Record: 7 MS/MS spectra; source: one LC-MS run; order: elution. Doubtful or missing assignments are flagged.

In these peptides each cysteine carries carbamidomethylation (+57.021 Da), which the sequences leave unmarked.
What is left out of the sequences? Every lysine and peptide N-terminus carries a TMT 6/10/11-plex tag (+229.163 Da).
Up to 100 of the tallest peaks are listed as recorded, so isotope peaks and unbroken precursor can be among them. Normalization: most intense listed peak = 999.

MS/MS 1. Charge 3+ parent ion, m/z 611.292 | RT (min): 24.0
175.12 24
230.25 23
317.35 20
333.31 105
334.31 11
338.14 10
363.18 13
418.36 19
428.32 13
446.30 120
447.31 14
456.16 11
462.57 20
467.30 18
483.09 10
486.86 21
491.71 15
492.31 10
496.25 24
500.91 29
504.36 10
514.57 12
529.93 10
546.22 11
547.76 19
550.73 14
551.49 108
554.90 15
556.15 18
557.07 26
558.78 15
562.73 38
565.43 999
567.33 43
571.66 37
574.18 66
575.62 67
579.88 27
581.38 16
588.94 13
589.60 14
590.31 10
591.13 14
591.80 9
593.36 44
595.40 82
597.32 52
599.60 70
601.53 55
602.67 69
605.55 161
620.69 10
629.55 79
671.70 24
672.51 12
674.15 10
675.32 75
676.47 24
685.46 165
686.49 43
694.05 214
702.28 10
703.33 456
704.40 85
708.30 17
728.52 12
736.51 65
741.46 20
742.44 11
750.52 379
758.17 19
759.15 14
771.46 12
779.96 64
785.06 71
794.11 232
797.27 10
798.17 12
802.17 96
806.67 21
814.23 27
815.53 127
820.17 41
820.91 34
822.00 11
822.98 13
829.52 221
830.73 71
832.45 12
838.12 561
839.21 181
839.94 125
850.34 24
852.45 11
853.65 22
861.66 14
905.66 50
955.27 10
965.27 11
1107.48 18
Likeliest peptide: not identified

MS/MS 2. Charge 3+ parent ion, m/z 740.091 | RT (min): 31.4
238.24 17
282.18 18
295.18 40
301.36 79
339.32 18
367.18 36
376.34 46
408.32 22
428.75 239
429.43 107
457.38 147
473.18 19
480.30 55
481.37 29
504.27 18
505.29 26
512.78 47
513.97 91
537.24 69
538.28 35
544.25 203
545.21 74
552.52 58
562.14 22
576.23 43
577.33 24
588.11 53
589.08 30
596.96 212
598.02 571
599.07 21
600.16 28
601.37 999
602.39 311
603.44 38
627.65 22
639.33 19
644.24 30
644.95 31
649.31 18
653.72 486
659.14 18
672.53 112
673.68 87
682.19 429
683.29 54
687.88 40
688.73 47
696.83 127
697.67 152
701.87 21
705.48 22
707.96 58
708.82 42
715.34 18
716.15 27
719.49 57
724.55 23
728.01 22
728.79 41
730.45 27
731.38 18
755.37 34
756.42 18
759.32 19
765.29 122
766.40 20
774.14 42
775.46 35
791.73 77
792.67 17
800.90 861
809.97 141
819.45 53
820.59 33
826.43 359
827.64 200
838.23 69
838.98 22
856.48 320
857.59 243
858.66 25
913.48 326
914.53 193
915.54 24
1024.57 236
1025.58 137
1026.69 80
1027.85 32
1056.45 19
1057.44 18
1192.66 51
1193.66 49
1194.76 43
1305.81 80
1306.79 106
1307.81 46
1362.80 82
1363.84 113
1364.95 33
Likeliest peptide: SVGAPGGAPTPALGPSAPQK
Chance of being right: 99%
Modifications: only the fixed ones
Species: Homo sapiens
Peaks accounted for: 376.34: y1 | 428.75: y6²⁺ | 457.38: y7²⁺ | 504.27: y2 | 512.78: b10²⁺ | 513.97: y8²⁺ | 544.25: b4 | 545.21: b4+i | 596.96: b12²⁺ | 598.02: y10²⁺ | 601.37: y3 | 602.39: y3+i | 653.72: b13²⁺ | 672.53: y4 | 682.19: b14²⁺ | 696.83: y12²⁺ | 730.45: b15²⁺ | 755.37: b7 | 756.42: b7+i | 800.90: b17-H2O²⁺ | 826.43: b8 | 856.48: y6 | 913.48: y7 | 914.53: y7+i | 1024.57: b10 | 1025.58: b10+i | 1192.66: b12 | 1305.81: b13 | 1362.80: b14

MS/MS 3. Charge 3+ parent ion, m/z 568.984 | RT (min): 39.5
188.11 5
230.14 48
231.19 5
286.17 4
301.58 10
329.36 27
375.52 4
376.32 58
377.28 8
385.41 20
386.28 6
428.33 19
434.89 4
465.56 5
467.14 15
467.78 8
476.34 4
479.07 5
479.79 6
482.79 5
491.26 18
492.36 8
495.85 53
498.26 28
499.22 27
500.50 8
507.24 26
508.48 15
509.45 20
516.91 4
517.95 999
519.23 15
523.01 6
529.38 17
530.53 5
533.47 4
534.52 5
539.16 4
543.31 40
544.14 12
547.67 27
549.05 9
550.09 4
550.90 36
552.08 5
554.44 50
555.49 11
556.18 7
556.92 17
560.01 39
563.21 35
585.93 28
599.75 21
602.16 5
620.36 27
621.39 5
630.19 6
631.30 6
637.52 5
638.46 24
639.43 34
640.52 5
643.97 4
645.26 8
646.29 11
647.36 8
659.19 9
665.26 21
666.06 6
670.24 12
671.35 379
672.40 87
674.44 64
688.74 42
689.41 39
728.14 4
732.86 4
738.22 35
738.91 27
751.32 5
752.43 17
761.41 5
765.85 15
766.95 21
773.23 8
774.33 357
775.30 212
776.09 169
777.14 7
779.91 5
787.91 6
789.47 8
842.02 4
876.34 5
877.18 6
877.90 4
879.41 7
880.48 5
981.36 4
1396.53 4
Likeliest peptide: no reliable match

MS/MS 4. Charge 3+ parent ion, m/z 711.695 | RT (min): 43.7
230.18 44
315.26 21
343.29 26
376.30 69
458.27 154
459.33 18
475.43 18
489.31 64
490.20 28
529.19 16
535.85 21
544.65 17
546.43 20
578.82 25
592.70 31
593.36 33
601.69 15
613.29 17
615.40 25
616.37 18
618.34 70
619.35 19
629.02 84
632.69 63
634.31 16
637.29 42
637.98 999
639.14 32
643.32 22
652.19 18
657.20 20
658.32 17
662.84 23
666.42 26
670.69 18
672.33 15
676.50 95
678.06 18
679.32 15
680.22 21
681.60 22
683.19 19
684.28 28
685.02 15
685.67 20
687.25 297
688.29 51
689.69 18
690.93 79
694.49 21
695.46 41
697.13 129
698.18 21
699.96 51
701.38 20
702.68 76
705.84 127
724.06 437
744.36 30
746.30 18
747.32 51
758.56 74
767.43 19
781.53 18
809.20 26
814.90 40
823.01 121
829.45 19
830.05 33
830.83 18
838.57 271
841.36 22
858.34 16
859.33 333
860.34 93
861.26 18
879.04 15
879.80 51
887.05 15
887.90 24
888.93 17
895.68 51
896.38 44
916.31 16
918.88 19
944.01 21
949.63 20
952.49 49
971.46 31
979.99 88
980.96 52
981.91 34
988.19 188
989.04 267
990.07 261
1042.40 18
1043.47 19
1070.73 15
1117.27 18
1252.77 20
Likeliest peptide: unknown

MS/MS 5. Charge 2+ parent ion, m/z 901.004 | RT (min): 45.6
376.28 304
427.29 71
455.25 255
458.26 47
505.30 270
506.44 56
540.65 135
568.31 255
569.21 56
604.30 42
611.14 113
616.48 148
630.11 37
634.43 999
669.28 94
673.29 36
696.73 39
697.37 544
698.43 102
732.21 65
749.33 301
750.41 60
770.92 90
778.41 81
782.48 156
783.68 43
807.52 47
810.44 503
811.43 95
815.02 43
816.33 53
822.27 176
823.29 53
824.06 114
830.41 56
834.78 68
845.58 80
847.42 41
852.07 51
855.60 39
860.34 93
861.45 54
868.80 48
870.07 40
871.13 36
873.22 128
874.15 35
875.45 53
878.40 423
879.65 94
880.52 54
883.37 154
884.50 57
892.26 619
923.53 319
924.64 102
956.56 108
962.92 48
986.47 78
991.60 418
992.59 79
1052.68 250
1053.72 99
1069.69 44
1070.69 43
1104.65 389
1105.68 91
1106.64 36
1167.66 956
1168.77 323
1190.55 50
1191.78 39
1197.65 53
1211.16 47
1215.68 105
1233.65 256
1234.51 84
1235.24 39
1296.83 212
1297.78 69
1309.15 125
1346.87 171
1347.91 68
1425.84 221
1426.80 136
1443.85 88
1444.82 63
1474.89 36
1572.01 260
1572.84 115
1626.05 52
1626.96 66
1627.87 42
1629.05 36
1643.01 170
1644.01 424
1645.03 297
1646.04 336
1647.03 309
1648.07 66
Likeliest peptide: PQLELIEDEEK
Chance of being right: 99%
Modifications: only the fixed ones
Species: Homo sapiens
Peaks accounted for: 376.28: y1 | 427.29: a2 | 455.25: b2 | 505.30: y2 | 506.44: y2+i | 568.31: b3 | 569.21: b3+i | 634.43: y3 | 697.37: b4 | 698.43: b4+i | 749.33: y4 | 750.41: y4+i | 782.48: a5 | 810.44: b5 | 811.43: b5+i | 860.34: y5-H2O | 878.40: y5 | 892.26: precursor-H2O²⁺ | 923.53: b6 | 924.64: b6+i | 991.60: y6 | 992.59: y6+i | 1052.68: b7 | 1053.72: b7+i | 1104.65: y7 | 1105.68: y7+i | 1167.66: b8 | 1168.77: b8+i | 1215.68: y8-H2O | 1233.65: y8 | 1234.51: y8+i | 1296.83: b9 | 1297.78: b9+i | 1346.87: y9 | 1347.91: y9+i | 1425.84: b10 | 1426.80: b10+i | 1474.89: y10

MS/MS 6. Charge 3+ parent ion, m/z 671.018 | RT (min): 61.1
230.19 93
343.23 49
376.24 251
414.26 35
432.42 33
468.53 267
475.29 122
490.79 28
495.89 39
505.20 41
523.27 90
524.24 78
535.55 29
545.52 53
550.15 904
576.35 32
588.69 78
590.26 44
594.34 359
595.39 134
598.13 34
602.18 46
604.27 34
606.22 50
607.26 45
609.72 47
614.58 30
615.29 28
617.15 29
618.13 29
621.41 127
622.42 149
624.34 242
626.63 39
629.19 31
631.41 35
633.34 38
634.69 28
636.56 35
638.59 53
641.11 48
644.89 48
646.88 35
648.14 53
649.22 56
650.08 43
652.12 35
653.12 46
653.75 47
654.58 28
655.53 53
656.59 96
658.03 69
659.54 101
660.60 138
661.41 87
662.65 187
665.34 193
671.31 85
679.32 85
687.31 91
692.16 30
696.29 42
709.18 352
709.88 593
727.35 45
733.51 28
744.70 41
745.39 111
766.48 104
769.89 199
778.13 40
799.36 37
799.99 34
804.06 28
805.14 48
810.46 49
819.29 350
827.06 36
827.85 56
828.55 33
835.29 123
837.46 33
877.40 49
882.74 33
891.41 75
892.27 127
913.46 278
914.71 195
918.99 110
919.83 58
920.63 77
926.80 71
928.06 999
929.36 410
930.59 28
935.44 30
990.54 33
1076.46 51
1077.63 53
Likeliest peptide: not identified

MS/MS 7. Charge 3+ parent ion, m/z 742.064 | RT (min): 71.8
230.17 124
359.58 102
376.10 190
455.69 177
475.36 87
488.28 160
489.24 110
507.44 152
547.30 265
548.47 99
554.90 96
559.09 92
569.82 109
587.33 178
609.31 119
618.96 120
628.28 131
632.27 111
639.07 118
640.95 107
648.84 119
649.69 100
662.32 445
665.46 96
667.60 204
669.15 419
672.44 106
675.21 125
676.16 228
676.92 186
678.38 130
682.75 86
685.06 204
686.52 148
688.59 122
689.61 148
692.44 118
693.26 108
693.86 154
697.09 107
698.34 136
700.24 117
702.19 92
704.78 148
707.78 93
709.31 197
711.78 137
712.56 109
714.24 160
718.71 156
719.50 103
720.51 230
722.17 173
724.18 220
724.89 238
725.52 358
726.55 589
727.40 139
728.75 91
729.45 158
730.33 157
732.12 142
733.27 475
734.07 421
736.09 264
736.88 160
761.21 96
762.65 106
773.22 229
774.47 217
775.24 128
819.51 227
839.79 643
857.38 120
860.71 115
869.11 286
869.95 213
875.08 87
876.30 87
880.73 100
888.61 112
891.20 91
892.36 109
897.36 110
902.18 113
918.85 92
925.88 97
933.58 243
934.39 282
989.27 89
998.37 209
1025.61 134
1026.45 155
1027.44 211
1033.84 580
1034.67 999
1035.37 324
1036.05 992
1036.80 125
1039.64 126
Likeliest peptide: EEVGEEAIVELVENGK and a sodium ion in place of a proton (+21.982 Da), position not fixed by the fragments
Chance of being right: 90%
Species: Homo sapiens
Peaks accounted for: 376.10: y1 | 547.30: y3 | 548.47: y3+i | 569.82: y8²⁺ | 587.33: b3 | 662.32: y10²⁺ | 669.15: b10²⁺ | 676.16: y4 | 725.52: b11²⁺ | 726.55: y11²⁺ | 773.22: b5 | 819.51: y13²⁺ | 839.79: b13²⁺ | 869.11: y14²⁺ | 902.18: b6 | 933.58: y15²⁺

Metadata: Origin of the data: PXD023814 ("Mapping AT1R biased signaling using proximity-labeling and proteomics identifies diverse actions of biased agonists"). The specimen is from Homo sapiens. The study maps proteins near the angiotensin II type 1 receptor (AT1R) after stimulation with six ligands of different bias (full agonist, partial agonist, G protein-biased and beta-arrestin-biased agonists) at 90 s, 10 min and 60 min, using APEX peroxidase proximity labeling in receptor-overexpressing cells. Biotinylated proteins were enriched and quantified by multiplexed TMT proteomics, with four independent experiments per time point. Recorded for this sample: material: cells (streptavidin-enriched proximity-labeled proteins); genotype: doxycycline-inducible AT1R-APEX overexpression; extract: biotin-streptavidin enrichment; method: TMT multiplexed labeling, Orbitrap. Protease used: trypsin. Fragment ions were generated by CID. Fragment tolerance: 0.5 m/z.